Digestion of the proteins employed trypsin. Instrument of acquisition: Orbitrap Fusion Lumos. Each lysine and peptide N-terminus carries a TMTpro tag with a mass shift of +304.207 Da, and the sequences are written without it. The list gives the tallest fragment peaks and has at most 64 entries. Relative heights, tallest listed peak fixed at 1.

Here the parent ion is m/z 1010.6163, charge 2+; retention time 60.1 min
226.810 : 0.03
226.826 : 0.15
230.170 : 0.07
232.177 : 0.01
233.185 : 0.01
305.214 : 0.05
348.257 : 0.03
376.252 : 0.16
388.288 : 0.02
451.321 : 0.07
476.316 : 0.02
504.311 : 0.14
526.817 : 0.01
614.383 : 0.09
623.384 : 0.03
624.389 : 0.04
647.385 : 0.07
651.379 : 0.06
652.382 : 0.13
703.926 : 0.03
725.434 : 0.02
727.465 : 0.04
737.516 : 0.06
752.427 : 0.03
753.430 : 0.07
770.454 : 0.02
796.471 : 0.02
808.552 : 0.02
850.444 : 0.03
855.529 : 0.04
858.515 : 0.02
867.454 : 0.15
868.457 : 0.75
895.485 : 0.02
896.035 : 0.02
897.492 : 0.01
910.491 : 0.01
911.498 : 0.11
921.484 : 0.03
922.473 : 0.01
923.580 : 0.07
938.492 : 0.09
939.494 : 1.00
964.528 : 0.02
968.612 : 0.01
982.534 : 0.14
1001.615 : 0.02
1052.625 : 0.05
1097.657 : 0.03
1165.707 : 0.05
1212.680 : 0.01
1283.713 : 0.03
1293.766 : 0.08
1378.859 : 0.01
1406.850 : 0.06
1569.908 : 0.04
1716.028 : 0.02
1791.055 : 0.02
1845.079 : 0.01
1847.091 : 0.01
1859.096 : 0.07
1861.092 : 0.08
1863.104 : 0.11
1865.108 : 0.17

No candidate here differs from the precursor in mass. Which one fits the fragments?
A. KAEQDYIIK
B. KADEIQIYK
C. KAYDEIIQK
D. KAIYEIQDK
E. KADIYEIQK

B = KADEIQIYK.

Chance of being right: 0.99
Fragment matches:
  614.383 y2
  1293.766 b6
  923.580 b3
  451.321 y1
  647.385 b6^2
  1406.850 b7
  737.516 b1
  1165.707 b5
  1052.625 b4
  305.214 tag ion
  1569.908 b8
  855.529 y4
  727.465 y3
  1097.657 y6
  1283.713 y8
  703.926 b7^2
  1001.615 parent-18^2
  808.552 b2
  1212.680 y7
  968.612 y5
  526.817 b4^2
  1378.859 a7